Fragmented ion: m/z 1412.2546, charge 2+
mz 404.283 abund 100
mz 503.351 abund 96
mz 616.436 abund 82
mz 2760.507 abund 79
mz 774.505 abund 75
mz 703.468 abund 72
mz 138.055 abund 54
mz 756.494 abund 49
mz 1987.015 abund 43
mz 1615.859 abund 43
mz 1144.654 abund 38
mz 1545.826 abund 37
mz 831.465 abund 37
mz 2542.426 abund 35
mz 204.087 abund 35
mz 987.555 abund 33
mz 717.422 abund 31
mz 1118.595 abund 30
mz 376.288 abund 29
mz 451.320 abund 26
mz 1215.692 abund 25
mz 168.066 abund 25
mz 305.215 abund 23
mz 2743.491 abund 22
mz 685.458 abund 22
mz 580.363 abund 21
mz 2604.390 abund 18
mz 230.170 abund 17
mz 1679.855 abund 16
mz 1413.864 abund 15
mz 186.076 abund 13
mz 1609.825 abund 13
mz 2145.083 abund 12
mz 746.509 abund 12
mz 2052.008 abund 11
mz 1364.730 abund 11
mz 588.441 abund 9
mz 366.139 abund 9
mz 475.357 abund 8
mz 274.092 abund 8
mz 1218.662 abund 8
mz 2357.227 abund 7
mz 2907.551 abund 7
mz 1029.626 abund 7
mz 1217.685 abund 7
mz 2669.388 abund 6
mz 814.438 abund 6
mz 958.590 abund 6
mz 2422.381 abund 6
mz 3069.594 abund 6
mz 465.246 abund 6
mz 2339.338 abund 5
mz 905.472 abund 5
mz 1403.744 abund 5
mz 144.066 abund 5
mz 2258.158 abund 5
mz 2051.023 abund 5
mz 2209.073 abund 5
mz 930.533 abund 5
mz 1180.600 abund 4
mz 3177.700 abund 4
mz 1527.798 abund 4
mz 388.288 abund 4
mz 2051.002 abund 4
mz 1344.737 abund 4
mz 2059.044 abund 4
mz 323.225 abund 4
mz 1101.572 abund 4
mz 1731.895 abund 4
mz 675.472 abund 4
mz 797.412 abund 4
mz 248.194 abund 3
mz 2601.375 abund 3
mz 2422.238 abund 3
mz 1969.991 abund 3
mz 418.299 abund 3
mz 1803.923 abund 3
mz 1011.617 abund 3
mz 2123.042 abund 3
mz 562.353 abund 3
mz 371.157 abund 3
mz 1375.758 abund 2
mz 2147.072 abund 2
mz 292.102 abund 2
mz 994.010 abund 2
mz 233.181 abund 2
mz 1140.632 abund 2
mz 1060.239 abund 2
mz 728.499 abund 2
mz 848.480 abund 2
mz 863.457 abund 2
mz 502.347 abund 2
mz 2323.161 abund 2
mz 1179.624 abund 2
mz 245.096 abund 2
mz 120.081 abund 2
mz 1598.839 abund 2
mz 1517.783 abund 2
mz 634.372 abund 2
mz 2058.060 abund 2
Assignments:
m/z 451.320: y_1
m/z 580.363: y_2
m/z 717.422: y_3
m/z 831.465: y_4
m/z 930.533: y_5
m/z 987.555: y_6
m/z 1118.595: y_7
m/z 1364.730: y_9
m/z 1679.855: y_12
m/z 404.283: b_1
m/z 503.351: b_2
m/z 616.436: b_3
m/z 703.468: b_4
m/z 774.505: b_5
m/z 958.590: b_7
m/z 1029.626: b_8
m/z 1144.654: b_9
m/z 1215.692: b_10
m/z 562.353: y_2-H2O
m/z 814.438: y_4-NH3
m/z 1101.572: y_7-NH3
m/z 1615.859: y_12-CH4SO
m/z 685.458: b_4-H2O
m/z 756.494: b_5-H2O
m/z 1011.617: b_8-H2O
m/z 376.288: a_1
m/z 475.357: a_2
m/z 588.441: a_3
m/z 675.472: a_4
m/z 746.509: a_5
m/z 1403.744: parent-NH3^2
m/z 245.096: int. PM[Oxidation]
m/z 371.157: int. PSAD
m/z 120.081: immonium F
m/z 305.215: intact tag
Shortlist: {"[TMTpro]-VVISAPSADAPM[Oxidation]FVMGVNHEK[TMTpro]": 0.99}
Monoisotopic mass: 2822.4956 Da | Precursor mass error: -0.3 ppm | Explained intensity: 60% | Bond coverage: 17 of 20 | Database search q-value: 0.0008 | Protein's organism: Python bivittatus | Residues whose order the peaks leave open: P6-S7, P11-M12, F13-V14

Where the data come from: Species: Python bivittatus. Experimental condition: material: heart ventricle tissue; mixed: pooled feeding timepoints (TMT multiplex). Proteins were cut into peptides with trypsin. The data come from Q Exactive HF-X. Where isotope peaks gave a fragment's charge, it was converted to its singly charged m/z.